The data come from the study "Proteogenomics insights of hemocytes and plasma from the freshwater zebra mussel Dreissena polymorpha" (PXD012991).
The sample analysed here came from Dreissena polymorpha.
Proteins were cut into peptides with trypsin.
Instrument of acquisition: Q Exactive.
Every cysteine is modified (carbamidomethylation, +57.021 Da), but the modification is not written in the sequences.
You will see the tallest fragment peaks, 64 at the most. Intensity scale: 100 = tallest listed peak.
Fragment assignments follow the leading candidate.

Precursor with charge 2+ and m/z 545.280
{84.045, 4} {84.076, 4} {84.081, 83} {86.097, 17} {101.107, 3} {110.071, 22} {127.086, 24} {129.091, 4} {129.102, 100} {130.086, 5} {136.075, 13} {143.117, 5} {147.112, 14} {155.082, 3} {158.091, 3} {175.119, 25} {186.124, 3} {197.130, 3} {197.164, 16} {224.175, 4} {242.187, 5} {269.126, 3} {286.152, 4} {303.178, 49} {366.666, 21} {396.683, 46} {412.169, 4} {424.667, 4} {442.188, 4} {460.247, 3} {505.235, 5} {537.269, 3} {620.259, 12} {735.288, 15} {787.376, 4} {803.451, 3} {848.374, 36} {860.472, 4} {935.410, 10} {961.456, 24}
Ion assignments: 175.119 [y1]; 303.178 [y2]; 505.235 [y4]; 620.259 [y5]; 735.288 [y6]; 848.374 [y7]; 961.456 [y8]; 242.187 [b2]; 787.376 [b7]; 158.091 [y1-NH3]; 286.152 [y2-NH3]; 224.175 [b2-H2O]; 101.107 [a1]; 84.045 [Q-NH3 immonium]; 84.081 [K-NH3 immonium]; 86.097 [L/I immonium]
Candidate: KLLDDSDQR
Assignment confidence: firm
Cleavages seen: 7 of 8 | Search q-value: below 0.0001 | Stretches of unproven order: S6-D7